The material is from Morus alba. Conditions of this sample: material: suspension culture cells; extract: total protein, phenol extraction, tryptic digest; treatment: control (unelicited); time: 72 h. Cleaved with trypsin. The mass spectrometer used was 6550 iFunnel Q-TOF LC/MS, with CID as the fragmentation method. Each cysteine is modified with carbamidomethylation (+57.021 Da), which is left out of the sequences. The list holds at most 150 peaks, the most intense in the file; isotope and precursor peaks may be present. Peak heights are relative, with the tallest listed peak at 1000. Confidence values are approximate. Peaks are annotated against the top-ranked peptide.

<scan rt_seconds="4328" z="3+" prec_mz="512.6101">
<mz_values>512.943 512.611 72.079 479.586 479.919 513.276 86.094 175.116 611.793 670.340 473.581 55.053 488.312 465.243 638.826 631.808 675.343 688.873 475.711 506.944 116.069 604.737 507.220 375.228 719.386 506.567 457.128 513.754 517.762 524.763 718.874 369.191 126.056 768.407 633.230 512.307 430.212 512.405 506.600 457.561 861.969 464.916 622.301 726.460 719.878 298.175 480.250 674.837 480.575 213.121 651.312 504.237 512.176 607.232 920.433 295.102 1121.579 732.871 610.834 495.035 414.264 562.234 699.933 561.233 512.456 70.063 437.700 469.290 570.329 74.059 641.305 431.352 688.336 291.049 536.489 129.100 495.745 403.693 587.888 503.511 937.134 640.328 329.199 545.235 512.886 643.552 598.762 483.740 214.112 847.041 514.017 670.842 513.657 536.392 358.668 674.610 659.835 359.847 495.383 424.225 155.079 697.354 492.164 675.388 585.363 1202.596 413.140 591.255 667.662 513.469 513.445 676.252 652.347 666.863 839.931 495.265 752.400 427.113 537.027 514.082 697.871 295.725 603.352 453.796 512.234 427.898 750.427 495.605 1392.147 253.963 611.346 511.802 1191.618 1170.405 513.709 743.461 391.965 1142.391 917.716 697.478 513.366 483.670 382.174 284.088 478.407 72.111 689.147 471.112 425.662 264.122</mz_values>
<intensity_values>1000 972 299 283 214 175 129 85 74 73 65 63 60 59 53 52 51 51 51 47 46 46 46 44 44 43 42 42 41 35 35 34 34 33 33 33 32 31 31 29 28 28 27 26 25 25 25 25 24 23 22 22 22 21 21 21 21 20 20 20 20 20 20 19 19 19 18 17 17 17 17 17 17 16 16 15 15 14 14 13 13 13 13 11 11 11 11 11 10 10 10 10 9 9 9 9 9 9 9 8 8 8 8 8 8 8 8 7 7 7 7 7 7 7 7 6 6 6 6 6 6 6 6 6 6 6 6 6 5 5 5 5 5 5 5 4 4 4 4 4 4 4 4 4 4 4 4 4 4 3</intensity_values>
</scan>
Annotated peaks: [(175.116, "y1"), (375.228, "y3"), (488.312, "y4"), (641.305, "y5"), (670.340, "y12^2"), (718.874, "y13^2"), (298.175, "b3"), (1121.579, "y10-H2O"), (506.600, "prec-H2O^3"), (70.063, "immonium P"), (72.079, "immonium V"), (74.059, "immonium T"), (86.094, "immonium L/I"), (670.842, "y12^2 isotope")]
Proposed peptides:
- VPTVNVSVVDLTVR and a calcium ion in place of two protons (+37.947 Da), position not fixed by the fragments [0.35]